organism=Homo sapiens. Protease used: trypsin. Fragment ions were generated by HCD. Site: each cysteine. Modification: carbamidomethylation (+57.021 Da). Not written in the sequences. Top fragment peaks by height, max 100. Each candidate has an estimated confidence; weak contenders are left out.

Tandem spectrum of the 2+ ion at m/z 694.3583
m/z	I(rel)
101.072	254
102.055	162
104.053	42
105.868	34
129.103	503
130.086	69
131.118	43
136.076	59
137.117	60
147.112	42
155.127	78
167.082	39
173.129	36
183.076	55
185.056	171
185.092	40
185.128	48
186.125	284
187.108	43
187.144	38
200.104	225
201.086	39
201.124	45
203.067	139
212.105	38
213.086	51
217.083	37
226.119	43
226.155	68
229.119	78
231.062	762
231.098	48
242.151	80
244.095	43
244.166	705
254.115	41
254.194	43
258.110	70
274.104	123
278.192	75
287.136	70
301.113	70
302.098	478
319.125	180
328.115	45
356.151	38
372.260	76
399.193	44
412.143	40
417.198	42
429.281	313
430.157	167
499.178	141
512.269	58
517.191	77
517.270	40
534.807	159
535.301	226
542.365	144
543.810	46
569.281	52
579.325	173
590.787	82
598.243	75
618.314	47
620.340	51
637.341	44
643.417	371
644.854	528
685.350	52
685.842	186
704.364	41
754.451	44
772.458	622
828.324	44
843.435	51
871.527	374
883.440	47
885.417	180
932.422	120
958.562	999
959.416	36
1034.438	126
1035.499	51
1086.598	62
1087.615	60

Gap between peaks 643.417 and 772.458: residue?
With a residue mass of 129.043, glutamate (E) matches the gap of 129.041.

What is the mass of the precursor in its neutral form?
1386.702 Da, where the mass equals 2 times (m/z − 1.00728).

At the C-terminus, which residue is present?
K, lysine.

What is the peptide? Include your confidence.
* DDAQSVETLGKPK, probability 99%

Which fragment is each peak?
{"y1": 147.11, "y2": 244.17, "y3": 372.26, "y4": 429.28, "y5": 542.37, "y6": 643.42, "y7": 772.46, "y8": 871.53, "y9": 958.56, "y10": 1086.60, "y10++": 543.81, "y11++": 579.33, "b2": 231.06, "b3": 302.10, "b4": 430.16, "b5": 517.19, "b9": 959.42, "y1-H2O": 129.10, "y1-NH3": 130.09, "y2-H2O": 226.16, "y7-H2O": 754.45, "y10-H2O++": 534.81, "y10-NH3++": 535.30, "b4-H2O": 412.14, "b5-H2O": 499.18, "b6-H2O": 598.24, "b8-H2O": 828.32, "a2": 203.07, "a3": 274.10, "p-H2O++": 685.35, "p-NH3++": 685.84, "internal-GK": 186.13, "internal-SV": 187.11, "internal-AQ": 200.10, "internal-VE-CO": 201.12, "internal-ET-H2O": 213.09, "internal-VE": 229.12, "internal-ET": 231.10, "internal-AQS": 287.14, "internal-SVET": 417.20, "immonium Q": 101.07, "immonium E": 102.06}

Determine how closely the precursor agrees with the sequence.
A theoretical m/z of 694.3568 puts the error at +2.1 ppm.

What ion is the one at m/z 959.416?
The signal at m/z 959.416 is annotated b9: the first 9 residues (DDAQSVETL), charge 1+.

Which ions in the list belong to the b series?
b2, b3, b4, b5 and b9.

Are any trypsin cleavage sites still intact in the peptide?
Count: 0.